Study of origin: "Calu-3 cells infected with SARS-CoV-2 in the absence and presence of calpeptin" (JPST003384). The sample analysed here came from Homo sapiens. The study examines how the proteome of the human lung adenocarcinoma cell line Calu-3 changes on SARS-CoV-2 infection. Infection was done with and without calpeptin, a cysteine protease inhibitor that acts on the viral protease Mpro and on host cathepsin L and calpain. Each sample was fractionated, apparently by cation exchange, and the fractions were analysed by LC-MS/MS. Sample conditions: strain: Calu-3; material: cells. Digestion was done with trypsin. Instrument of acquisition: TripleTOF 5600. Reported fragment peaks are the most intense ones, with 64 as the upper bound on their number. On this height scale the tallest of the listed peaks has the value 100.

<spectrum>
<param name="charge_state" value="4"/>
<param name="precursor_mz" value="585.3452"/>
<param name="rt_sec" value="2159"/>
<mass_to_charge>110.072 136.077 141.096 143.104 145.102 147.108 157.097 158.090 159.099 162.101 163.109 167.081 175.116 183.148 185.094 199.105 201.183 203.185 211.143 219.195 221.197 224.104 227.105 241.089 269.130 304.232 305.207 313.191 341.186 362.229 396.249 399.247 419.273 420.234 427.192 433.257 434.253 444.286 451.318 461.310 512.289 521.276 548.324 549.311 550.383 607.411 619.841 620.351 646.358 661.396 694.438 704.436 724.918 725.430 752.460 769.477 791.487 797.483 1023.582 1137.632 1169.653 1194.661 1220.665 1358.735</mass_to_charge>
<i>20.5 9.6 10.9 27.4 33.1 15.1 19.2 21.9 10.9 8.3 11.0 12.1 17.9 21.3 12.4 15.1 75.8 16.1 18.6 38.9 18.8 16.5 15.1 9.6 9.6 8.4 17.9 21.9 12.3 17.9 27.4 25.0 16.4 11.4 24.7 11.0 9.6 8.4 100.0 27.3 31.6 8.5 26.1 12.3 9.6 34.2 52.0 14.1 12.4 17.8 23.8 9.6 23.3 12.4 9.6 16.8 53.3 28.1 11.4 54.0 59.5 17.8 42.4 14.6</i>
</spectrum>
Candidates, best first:
* (itraq8)-RPPAAPENTPLVPSGVK(itraq8), probability 99%
Modifications: an iTRAQ 8-plex tag on the N-terminus and an iTRAQ 8-plex tag on K17
Formula: C91[13C]14H176N28[15N]2O29
Calculated mass: 2337.3630 Da
Bond coverage: 11 of 16
Protein match: Protein PRRC2A (PRRC2A, P48634)
Protein positions: 124-140
Organism: Homo sapiens
Order taken from the database: P2-A5, P6-E7, P10-L11
Annotated peaks: 451.318 y1, 550.383 y2, 607.411 y3, 694.438 y4, 791.487 y5, 396.249 y5++, 461.310 b1, 797.483 b5, 399.247 b5++, 1023.582 b7, 512.289 b7++, 1137.632 b8, 619.841 b9++, 724.918 b11++, 1220.665 b9-H2O